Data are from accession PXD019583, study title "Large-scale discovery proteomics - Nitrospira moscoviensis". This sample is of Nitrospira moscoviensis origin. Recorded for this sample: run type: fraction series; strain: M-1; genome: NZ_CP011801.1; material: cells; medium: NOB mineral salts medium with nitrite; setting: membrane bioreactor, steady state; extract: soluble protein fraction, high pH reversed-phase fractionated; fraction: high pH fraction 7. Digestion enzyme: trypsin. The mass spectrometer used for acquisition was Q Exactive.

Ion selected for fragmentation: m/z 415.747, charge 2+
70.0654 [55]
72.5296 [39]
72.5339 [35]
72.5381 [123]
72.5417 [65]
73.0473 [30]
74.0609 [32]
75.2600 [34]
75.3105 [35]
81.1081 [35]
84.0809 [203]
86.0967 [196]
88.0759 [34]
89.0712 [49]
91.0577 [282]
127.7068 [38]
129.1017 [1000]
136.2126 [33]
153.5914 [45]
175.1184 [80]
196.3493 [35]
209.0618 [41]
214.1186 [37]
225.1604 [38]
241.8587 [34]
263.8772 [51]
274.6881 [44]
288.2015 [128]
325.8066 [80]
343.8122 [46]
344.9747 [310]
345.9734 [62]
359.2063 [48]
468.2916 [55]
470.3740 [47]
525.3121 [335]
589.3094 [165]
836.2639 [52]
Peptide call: KM[Oxidation]APVIR
Reliability: good, 90%
Formula: C36H67N11O9S
Share of listed intensity explained: 16%
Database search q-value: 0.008
Protein match: NADH-quinone oxidoreductase subunit B (nuoB, A0A0K2G7Q1)
Protein positions: 80-86
Taxon: Nitrospira moscoviensis
Stretches of unproven order: K1-V5
Ion assignments:
70.0654: Imm-P
84.0809: Imm-K-NH3
86.0967: Imm-L/I
175.1184: y1
288.2015: y2